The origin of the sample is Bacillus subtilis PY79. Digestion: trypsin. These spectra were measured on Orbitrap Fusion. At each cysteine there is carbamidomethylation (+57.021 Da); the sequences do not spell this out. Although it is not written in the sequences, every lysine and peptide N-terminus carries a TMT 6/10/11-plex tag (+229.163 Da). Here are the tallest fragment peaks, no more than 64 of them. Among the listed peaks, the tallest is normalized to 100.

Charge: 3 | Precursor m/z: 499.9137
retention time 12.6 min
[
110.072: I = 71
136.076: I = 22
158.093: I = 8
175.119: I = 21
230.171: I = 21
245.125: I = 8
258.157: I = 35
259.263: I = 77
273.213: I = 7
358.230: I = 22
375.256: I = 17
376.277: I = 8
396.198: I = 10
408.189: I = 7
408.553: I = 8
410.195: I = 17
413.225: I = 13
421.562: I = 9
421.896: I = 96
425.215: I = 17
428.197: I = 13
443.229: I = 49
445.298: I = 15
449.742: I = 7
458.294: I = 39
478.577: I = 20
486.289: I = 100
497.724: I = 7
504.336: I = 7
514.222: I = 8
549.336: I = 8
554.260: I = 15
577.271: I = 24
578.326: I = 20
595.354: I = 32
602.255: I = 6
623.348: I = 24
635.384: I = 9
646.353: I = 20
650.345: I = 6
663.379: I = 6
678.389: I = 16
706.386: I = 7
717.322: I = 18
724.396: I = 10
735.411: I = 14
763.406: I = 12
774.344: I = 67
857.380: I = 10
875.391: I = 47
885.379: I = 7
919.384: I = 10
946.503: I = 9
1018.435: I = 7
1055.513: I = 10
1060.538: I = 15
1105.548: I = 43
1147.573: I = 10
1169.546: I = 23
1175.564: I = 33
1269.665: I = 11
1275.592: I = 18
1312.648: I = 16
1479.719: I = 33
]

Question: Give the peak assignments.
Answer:
486.289  b3
110.072  imm H
774.344  y6
875.391  y7
458.294  a3
595.354  a4
623.348  b4
358.230  b2
136.076  imm Y
230.171  tag ion
175.119  y1
717.322  y5
425.215  y3
554.260  y4
763.406  b6-H2O
724.396  b5
1055.513  b8-H2O
857.380  y7-H2O
158.093  y1-NH3
245.125  y2-NH3
497.724  y8-H2O++
408.189  y3-NH3
706.386  b5-H2O
273.213  a1

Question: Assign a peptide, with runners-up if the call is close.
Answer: AGQHTGYEYSR - firm

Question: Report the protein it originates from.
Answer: Cystathionine gamma-lyase (mccB, O05394), residues 36 to 46.